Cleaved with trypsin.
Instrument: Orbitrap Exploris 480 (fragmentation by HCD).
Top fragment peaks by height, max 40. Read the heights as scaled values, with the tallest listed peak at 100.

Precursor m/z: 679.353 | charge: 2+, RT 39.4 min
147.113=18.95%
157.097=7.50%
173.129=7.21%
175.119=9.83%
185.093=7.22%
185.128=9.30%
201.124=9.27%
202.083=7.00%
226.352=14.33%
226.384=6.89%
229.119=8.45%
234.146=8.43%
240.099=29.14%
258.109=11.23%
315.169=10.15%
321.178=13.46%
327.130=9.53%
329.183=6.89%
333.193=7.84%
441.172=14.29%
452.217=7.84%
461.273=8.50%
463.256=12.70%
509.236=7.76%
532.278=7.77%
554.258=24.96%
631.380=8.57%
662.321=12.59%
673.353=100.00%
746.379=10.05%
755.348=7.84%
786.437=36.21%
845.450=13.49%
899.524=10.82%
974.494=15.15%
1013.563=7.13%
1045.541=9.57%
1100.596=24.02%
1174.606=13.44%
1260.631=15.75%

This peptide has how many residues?
Length: 12 residues.

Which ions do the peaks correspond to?
y(1)+: 147.11
int SL-CO: 173.13
int SL: 201.12
int SN: 202.08
b(2)-H2O+: 240.10
b(2)+: 258.11
int SNL: 315.17
b(3)-H2O+: 327.13
b(4)-H2O+: 441.17
y(4)+: 461.27
b(5)-H2O+: 554.26
y(6)+: 673.35
y(7)+: 786.44
y(8)+: 899.52
y(9)+: 1013.56
y(10)+: 1100.60

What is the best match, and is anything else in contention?
EQSNLLPDNSLK (0.99)

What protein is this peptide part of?
Beta/gamma crystallin domain-containing protein 1 (CRYBG1, Q9Y4K1), residues 1299 to 1310.

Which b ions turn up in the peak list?
b2.

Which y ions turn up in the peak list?
y1, y4, y6, y7, y8, y9 and y10.

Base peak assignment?
The ion y(6)+ accounts for m/z 673.353: the last 6 residues (PDNSLK), charge 1+.